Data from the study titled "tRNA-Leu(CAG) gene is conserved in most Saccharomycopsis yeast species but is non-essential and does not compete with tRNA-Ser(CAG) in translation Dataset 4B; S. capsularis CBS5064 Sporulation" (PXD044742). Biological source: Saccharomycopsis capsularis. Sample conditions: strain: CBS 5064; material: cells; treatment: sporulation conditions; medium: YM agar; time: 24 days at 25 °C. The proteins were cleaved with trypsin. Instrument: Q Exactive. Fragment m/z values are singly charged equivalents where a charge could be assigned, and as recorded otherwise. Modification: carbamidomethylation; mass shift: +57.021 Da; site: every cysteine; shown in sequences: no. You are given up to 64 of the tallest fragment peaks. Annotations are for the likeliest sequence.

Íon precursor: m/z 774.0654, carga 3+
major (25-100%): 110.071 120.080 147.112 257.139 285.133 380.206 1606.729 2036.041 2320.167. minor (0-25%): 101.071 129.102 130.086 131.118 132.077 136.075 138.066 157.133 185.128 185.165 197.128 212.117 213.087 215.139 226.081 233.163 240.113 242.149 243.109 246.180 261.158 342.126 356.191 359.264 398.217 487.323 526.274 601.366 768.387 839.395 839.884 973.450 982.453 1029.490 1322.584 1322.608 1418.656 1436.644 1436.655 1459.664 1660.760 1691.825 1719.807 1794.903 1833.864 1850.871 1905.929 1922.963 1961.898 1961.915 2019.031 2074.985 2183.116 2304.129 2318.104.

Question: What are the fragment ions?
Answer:
110.071 imm. H
285.133 b2
257.139 a2
2036.041 y18
2320.167 precursor
380.206 b3-H2O
1606.729 b14
147.112 y1
120.080 imm. F
2183.116 y19
1719.807 b15
1833.864 b16
129.102 y1-H2O
1922.963 y17
1961.915 b17
130.086 y1-NH3
1794.903 y16
246.180 y2
1459.664 b13
398.217 b3
243.109 internal-NQ
1905.929 y17-NH3
233.163 internal-FI-CO
101.071 imm. Q
2074.985 b18
526.274 b4
356.191 internal-INQ
359.264 y3
242.149 internal-IQ
601.366 y5
2019.031 y18-NH3
1029.490 b18-NH3 2+
261.158 internal-FI
1691.825 a15
768.387 precursor-NH3 3+
487.323 y4

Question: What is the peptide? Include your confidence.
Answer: HFIQGGSFGNREEFINQLVK
Confidence: 99%

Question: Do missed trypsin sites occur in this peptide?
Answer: The chain stayed uncut after R11, which makes 1.